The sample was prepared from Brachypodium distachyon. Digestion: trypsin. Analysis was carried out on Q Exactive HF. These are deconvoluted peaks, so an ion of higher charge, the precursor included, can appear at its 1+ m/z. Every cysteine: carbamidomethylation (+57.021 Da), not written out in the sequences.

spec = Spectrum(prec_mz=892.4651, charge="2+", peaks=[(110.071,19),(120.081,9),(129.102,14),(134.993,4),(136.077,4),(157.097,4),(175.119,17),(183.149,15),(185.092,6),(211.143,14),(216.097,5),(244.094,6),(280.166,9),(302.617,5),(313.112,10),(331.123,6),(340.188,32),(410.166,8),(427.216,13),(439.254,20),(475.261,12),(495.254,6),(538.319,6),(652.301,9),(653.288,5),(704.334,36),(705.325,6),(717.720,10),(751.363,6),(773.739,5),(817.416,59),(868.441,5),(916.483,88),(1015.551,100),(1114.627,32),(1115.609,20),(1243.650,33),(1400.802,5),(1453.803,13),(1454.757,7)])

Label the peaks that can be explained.
- y10, 1015.551
- y9, 916.483
- y8, 817.416
- y7, 704.334
- y12, 1243.650
- y11, 1114.627
- internal-PLE, 340.188
- internal-PLEV, 439.254
- y1, 175.119
- internal-PL-CO, 183.149
- internal-GV-CO, 129.102
- internal-PL, 211.143
- internal-SPLE, 427.216
- y14, 1453.803
- y5, 475.261
- b3-H2O, 313.112
- b4-H2O, 410.166
- b3, 331.123
- b2, 244.094
- internal-SP, 185.092
- internal-PLEVV, 538.319
- b7-H2O, 751.363
- b8, 868.441
- a2, 216.097
- internal-GV, 157.097

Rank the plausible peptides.
ENSPLEVVVINDSGGVR
P(correct): 99%
Not ruled out: none in contention